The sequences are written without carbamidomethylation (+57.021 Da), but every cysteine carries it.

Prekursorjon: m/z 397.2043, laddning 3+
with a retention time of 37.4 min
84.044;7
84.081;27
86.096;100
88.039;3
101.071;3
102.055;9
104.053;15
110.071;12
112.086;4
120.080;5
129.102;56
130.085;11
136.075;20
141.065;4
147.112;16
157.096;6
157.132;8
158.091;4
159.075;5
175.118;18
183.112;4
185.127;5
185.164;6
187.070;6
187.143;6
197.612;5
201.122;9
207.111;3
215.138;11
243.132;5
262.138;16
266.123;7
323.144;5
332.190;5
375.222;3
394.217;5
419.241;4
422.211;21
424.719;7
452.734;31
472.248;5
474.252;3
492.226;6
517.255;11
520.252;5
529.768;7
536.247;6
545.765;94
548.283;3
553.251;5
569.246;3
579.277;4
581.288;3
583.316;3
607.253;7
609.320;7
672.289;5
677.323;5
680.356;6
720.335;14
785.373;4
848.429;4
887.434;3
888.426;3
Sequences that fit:
1) VGEAREELMR (prob. 0.99)
Modified residues: none
Molecular formula: C48H84N16O17S
Calculated mass: 1188.5921 Da
Share of listed intensity explained: 53%
Cleavages seen: 7 of 9
Measured neutral mass: 1188.591 Da
Explained peaks: 84.04 -> immonium E-H2O, 86.10 -> immonium L/I, 102.06 -> immonium E, 104.05 -> immonium M, 112.09 -> immonium R-NH3, 129.10 -> a_2, 157.10 -> b_2, 158.09 -> y_1-NH3, 159.08 -> internal-GE-CO, 175.12 -> y_1, 187.07 -> internal-GE, 419.24 -> y_3, 452.73 -> y_7 2+, 517.26 -> y_8 2+, 545.77 -> y_9 2+, 548.28 -> y_4, 677.32 -> y_5, 887.43 -> y_7-NH3
Probable second peptide in the scan: LEVKLDTEDK (3+), giving 147.11 -> y_1, 243.13 -> b_2, 262.14 -> y_2, 492.23 -> y_4, 607.25 -> y_5, 720.34 -> y_6, 848.43 -> y_7

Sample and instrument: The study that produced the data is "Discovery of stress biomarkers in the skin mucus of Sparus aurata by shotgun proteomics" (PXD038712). The sample comes from Sparus aurata. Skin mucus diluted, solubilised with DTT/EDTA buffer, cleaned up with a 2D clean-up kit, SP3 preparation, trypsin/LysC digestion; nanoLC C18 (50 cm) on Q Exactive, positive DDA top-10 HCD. Sample details: material: skin mucus; treatment: repeated net-handling. Protease for the digest: trypsin. Instrument used: Q Exactive.